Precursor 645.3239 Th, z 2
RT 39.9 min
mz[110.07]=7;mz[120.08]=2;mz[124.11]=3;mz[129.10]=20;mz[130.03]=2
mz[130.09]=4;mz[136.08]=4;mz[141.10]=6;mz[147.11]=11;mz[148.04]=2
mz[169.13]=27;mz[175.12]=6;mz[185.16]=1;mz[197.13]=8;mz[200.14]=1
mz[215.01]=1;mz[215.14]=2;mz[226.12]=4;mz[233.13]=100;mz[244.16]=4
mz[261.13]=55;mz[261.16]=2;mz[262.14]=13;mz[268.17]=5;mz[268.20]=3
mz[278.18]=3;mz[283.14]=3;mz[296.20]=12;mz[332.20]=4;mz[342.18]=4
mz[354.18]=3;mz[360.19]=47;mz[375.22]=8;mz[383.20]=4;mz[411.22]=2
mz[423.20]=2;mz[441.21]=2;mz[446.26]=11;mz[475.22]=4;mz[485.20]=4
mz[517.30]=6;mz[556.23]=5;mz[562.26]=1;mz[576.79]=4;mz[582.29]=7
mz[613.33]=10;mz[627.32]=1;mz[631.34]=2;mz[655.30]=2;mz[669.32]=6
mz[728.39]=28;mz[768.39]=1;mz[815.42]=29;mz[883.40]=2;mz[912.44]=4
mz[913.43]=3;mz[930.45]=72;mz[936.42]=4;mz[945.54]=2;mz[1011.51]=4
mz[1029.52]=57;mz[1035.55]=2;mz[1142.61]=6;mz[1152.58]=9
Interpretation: M(+15.99)LVDSPNAALDK 99%
Modifications: oxidation on M1 | Elemental formula: C54H92N14O20S | Theoretical neutral mass: 1288.6333 Da | Share of listed intensity explained: 80% | Bonds covered: 11 of 11 | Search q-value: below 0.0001 | Protein: Glutamine synthetase (A0A7M7IQ76) | Residues: 5-16 | Neutral mass: 1288.633 Da | Order not shown by the fragments: none
Interpreted peaks: y(1) +K = 147.11 | y(2) +D = 262.14 | y(3) +L = 375.22 | y(4) +A = 446.26 | y(5) +A = 517.30 | y(6) +N = 631.34 | y(7) +P = 728.39 | y(8) +S = 815.42 | y(9) +D = 930.45 | y(10) +V = 1029.52 | y(11) +L = 1142.61 | b(2) +M(+15.99)L = 261.13 | b(3) +V = 360.19 | b(4) +D = 475.22 | b(5) +S = 562.26 | y(1)-H2O = 129.10 | y(1)-NH3 = 130.09 | y(6)-H2O = 613.33 | y(9)-H2O = 912.44 | y(9)-NH3 = 913.43 | y(10)-H2O = 1011.51 | b(2)-CH4SO = 197.13 | b(3)-CH4SO = 296.20 | b(3)-H2O = 342.18 | b(4)-CH4SO = 411.22 | a(2) = 233.13 | a(3) = 332.20 | int. PNA = 283.14 | int. PNAA = 354.18 | int. PNAALD = 582.29

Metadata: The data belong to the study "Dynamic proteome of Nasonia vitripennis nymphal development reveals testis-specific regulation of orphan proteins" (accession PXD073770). The biological material was derived from Nasonia vitripennis. The proteins had been digested by trypsin. Instrument of acquisition: Q Exactive HF.